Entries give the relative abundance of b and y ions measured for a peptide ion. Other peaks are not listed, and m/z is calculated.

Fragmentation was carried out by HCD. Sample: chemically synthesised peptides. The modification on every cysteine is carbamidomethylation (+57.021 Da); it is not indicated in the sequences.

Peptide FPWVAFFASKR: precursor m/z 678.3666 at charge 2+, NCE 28
175.119;0.203 y1, 245.128;0.382 b2, 390.246;0.031 y3, 431.208;0.360 b3,
461.283;0.110 y4, 530.276;0.300 b4, 556.306;0.380 y9 2+, 601.313;0.185 b5,
604.832;1.000 y10 2+, 608.352;0.212 y5, 748.382;0.040 b6, 755.420;0.404 y6,
826.457;0.938 y7, 925.525;0.495 y8, 1111.605;0.493 y9

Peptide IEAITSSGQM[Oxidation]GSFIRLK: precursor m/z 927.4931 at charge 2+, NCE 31
147.113;0.059 y1, 243.134;0.575 b2, 314.171;1.000 b3, 416.298;0.221 y3,
427.255;0.060 b4, 528.303;0.061 b5, 529.382;0.069 y4, 714.369;0.185 y13 2+,
806.430;0.275 y15 2+, 820.504;0.168 y7, 967.539;0.086 y8, 1152.619;0.222 y10,
1239.651;0.152 y11, 1326.683;0.248 y12, 1427.731;0.377 y13

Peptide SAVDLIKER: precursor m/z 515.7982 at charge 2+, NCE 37
159.076;0.679 b2, 175.119;0.365 y1, 258.145;0.114 b3, 273.174;0.033 y4 2+,
304.162;0.144 y2, 329.716;0.145 y5 2+, 364.221;0.002 b7 2+, 373.172;0.198 b4,
387.229;0.278 y6 2+, 432.257;0.571 y3, 436.764;0.253 y7 2+, 472.282;0.082 y8 2+,
486.256;0.041 b5, 545.341;0.622 y4, 599.340;0.023 b6, 658.425;0.594 y5,
773.452;1.000 y6, 856.477;0.010 b8, 872.520;0.346 y7, 943.557;0.020 y8

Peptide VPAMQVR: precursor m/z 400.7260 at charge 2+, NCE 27
175.119;0.039 y1, 197.128;0.044 b2, 267.147;0.002 y4 2+, 268.166;0.010 b3,
274.187;0.012 y2, 351.192;1.000 y6 2+, 402.246;0.049 y3, 527.265;0.004 b5,
533.286;0.203 y4, 604.324;0.395 y5, 701.376;0.227 y6

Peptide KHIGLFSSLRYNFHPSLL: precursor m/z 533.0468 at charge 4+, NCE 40
127.087;0.015 b3 3+, 132.102;1.000 y1, 218.637;0.046 b4 2+, 245.186;0.405 y2,
266.161;0.606 b2, 275.179;0.076 b5 2+, 332.218;0.090 y3, 348.713;0.037 b6 2+,
379.245;0.370 b3, 429.271;0.704 y4, 436.267;0.559 b4, 549.351;0.521 b5,
565.307;0.057 y14 3+, 566.330;0.058 y5, 630.348;0.041 y10 2+, 673.864;0.080 y11 2+,
708.891;0.224 b12 2+, 717.380;0.273 y12 2+, 782.425;0.306 b13 2+, 790.915;0.057 y13 2+,
850.955;0.160 b14 2+

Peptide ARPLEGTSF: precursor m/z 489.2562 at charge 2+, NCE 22
166.086;0.791 y1, 228.146;0.273 b2, 253.118;0.889 y2, 312.677;0.012 b6 2+,
363.201;0.094 b7 2+, 406.717;0.162 b8 2+, 411.187;0.066 y4, 438.282;0.114 b4,
540.230;0.051 y5, 567.325;0.278 b5, 624.346;0.146 b6, 653.314;0.007 y6,
725.394;1.000 b7, 750.367;0.326 y7, 812.426;0.966 b8

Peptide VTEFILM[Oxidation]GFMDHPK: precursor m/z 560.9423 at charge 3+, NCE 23
147.113;0.023 y1, 191.116;0.025 y3 2+, 201.123;0.305 b2, 244.166;0.073 y2,
248.629;0.019 y4 2+, 330.166;0.017 b3, 416.195;0.027 y7 2+, 477.234;0.037 b4,
489.712;0.078 y8 2+, 496.251;0.033 y4, 546.254;0.115 y9 2+, 590.318;0.029 b5,
602.796;0.099 y10 2+, 627.292;0.057 y5, 676.331;0.347 y11 2+, 740.852;1.000 y12 2+,
791.376;0.767 y13 2+, 831.382;0.098 y7, 907.459;0.019 b8, 978.417;0.036 y8,
1091.501;0.031 y9